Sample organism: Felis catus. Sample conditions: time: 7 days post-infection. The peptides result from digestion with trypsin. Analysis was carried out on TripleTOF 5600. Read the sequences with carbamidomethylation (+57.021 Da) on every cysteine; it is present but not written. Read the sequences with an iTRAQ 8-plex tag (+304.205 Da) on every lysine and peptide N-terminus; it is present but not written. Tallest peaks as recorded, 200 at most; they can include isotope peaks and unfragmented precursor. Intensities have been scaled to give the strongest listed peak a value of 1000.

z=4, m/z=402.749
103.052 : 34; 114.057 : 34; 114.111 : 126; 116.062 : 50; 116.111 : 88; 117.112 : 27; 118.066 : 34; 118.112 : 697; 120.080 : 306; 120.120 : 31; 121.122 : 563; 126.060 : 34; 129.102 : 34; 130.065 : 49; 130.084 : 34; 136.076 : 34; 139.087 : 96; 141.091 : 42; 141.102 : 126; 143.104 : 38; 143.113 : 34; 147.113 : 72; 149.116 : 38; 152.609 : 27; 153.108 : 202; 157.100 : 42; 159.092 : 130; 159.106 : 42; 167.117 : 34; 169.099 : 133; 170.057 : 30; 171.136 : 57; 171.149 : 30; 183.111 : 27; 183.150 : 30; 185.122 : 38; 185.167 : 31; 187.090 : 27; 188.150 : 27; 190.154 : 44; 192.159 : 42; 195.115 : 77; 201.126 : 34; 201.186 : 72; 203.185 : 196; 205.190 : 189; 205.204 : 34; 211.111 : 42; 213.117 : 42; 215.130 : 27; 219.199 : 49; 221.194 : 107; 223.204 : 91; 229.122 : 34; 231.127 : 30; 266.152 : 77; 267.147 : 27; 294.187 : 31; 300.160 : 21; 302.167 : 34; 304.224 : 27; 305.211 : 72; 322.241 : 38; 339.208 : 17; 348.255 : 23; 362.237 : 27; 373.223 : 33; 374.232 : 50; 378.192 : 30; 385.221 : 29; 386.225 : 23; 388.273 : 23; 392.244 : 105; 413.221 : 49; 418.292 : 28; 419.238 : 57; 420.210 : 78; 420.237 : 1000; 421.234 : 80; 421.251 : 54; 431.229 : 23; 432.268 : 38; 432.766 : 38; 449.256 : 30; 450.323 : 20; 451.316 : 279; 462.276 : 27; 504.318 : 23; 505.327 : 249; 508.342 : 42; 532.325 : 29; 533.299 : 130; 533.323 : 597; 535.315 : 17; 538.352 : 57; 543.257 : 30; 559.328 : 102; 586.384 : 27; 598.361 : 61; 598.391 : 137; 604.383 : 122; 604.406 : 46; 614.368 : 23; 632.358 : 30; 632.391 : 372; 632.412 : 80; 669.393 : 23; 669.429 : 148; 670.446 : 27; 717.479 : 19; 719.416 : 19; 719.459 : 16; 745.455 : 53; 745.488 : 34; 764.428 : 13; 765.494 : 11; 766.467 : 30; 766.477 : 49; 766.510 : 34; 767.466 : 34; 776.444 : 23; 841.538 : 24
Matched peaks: y1 = 451.316, y2 = 598.391, y3 = 669.429, y4 = 766.477, y5 2+ = 432.268, y7 2+ = 538.352, b1 = 420.237, b2 = 533.323, b3 = 632.391, b4 = 745.488, y8-NH3 2+ = 586.384, a1 = 392.244, a2 = 505.327, a3 = 604.406, a4 = 717.479, internal-PA-CO = 141.102, internal-PA = 169.099, internal-PPA = 266.152, internal-PPAF = 413.221, intact tag = 305.211, reporter = 114.111, reporter = 116.111, reporter = 117.112, reporter = 118.112, reporter = 120.120, reporter = 121.122, y5 2+ M+1 = 432.766
What it could be:
#1 DLVIPPAFK	0.90
Elemental formula: C63[13C]14H126N16[15N]2O18
Calculated mass: 1606.9908 Da
Explained intensity: 53%
Backbone bonds with an ion: 8 of 8
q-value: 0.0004
Observed mass: 1606.967 Da